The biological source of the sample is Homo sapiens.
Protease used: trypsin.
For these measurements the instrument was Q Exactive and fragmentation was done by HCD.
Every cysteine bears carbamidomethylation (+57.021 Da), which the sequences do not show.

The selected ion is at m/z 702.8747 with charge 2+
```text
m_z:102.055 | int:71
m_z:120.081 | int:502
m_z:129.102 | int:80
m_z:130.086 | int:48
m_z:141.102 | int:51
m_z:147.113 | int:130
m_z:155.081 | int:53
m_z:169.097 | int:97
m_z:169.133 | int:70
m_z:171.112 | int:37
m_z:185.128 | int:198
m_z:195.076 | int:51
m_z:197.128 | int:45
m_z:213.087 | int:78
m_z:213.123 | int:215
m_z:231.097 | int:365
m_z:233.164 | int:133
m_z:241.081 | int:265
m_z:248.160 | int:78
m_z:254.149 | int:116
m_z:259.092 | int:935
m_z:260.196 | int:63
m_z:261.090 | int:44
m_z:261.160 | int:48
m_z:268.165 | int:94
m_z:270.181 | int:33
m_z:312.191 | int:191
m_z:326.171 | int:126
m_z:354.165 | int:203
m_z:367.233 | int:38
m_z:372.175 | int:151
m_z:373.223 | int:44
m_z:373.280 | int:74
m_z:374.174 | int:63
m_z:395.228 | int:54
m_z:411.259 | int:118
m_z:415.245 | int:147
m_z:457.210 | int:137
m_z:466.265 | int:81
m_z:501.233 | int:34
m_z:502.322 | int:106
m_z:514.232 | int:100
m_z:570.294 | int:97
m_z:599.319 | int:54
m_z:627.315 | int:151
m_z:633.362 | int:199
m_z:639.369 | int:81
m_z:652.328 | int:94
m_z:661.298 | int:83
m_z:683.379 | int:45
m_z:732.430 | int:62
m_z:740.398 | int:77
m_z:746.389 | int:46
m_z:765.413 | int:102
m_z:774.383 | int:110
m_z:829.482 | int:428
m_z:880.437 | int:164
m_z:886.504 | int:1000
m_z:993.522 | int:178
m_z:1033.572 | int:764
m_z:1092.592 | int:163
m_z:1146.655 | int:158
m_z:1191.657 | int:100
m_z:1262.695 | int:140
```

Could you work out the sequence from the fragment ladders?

With m/z 702.8747 and charge 2+, the precursor has a neutral mass of 1403.735 Da.

y fragments, read from the C-terminus, starting with one water and one proton (19.018):
y1 147.113: +128.095 = K
y2 260.196: +113.083 = L/I
y3 373.280: +113.084 = L/I
y4 502.322: +129.042 = possibly E
y5 633.362: +131.040 = M
y6 732.430: +99.068 = V
y7 829.482: +97.052 = P
y8 886.504: +57.022 = G
y9 1033.572: +147.068 = F
y10 1146.655: +113.083 = L/I
From the last y ion up to MH+: 258.09 = possibly E + E

The b series goes from the N-terminus, and its starting value is a proton (1.007):
b2 259.092: +258.085 = possibly E + E
b3 372.175: +113.083 = L/I

These steps get as far as <gap 258.085>LFGPVM<gap 129.042>LLK, leaving the gaps open. L stands for leucine or isoleucine, which have the same mass.

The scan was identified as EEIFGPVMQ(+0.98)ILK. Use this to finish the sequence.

- EE: calculated 258.085, observed 258.085
- Q(+0.98): calculated 129.043, observed 129.042
Its calculated mass is 1403.737 Da, and the precursor gives 1403.735.

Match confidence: 99%
Assignments: y8 = 886.504, b2 = 259.092, y9 = 1033.572, imm(F) = 120.081, y7 = 829.482, a2 = 231.097, b2-H2O = 241.081, b3-H2O = 354.165, y5 = 633.362, y10 = 1146.655, b3 = 372.175, y7++ = 415.245, internal PVMQ(+0.98) = 457.210, internal IF-CO = 233.164, y1 = 147.113, internal GPV = 254.149, y4 = 502.322, internal PVMQ(+0.98)I = 570.294, y1-H2O = 129.102, y3 = 373.280, a1 = 102.055, internal PV-CO = 169.133, internal MQ(+0.98)I = 374.174, y2 = 260.196, y6 = 732.430, internal GP = 155.081, y1-NH3 = 130.086, internal IF = 261.160, internal PVMQ(+0.98)IL = 683.379, internal PV = 197.128, internal MQ(+0.98) = 261.090, b4-H2O = 501.233